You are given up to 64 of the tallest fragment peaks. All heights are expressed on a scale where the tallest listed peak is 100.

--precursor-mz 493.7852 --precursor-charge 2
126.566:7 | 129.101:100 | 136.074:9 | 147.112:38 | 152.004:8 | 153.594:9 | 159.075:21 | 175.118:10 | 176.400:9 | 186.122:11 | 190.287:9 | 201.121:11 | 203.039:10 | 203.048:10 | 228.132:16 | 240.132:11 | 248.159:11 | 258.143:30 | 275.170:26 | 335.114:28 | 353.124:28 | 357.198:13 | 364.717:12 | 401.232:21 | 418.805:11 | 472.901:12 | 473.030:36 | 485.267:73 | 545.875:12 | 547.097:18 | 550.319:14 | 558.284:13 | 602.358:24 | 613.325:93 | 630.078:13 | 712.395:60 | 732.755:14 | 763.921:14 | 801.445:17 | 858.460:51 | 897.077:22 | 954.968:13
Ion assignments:
147.112	y1
275.170	y2
801.445	y8
401.232	y8 2+
858.460	y9
186.122	b2
613.325	b7
712.395	b8
129.101	y1-H2O
258.143	y2-NH3
485.267	precursor-NH3 2+
228.132	internal-VQ
Suggested sequence: KGDAVAAVQK (prob. 99%)
Molecular formula: C42H75N13O14; Precursor mass error: +0.2 ppm; Bonds covered: 5 of 9; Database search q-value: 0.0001; Precursor neutral mass: 985.556 Da; Order not shown by the fragments: D3-A7

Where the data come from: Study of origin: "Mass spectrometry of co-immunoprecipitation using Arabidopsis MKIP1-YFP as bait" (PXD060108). The material is from Arabidopsis thaliana. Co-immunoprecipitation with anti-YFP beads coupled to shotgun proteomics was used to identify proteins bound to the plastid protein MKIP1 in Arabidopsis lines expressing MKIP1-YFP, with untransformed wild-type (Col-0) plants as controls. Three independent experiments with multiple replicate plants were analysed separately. Conditions of this sample: strain: Col-0; extract: anti-YFP co-immunoprecipitate. Proteolytic enzyme: trypsin. Note that the instrument was Q Exactive. Multiply charged fragments may be listed at their singly charged m/z, since the data were charge-deconvoluted.